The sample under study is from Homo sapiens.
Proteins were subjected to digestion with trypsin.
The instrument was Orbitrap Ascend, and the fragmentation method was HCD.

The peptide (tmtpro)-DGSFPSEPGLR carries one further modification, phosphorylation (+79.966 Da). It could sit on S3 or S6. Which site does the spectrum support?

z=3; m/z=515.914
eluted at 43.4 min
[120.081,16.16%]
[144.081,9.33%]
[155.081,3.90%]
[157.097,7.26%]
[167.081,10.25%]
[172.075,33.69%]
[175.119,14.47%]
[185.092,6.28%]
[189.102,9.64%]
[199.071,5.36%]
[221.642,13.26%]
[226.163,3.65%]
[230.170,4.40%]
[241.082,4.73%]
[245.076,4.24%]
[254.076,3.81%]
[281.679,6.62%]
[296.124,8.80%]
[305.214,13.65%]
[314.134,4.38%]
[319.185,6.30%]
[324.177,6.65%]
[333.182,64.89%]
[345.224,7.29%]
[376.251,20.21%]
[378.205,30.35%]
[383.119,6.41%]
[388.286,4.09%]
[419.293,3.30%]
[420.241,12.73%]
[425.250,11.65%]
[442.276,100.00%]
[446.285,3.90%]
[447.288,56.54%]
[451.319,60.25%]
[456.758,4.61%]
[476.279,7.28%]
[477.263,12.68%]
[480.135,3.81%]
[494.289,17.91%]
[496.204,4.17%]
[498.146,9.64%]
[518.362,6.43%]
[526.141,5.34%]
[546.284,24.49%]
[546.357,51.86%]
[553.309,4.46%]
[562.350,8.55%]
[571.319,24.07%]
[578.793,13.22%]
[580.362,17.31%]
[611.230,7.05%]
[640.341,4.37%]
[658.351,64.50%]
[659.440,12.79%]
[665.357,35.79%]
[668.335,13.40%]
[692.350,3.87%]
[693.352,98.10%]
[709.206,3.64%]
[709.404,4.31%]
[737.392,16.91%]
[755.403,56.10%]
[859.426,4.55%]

The signal assigned to y_7++ at 378.205, y_6 at 658.351 and y_7 at 755.403 is compatible with S3 and not with S6. The site is S3, and the peptide is written (tmtpro)-DGS(ph)FPSEPGLR.

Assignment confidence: near certain, 99%
Peak annotations:
120.08,imm. F
155.08,internal PG
157.10,internal PS-CO
167.08,internal PS-H2O
175.12,y_1
185.09,internal PS
221.64,y_4++
296.12,internal PSE-H2O
305.21,cleaved tag
314.13,internal PSE
345.22,y_3
378.21,y_7++
420.24,b_1
425.25,y_4-NH3
442.28,y_4
477.26,b_2
546.28,b_3-H3PO4
553.31,y_5-H2O
571.32,y_5
640.34,y_6-H2O
658.35,y_6
693.35,b_4-H3PO4
737.39,y_7-H2O
755.40,y_7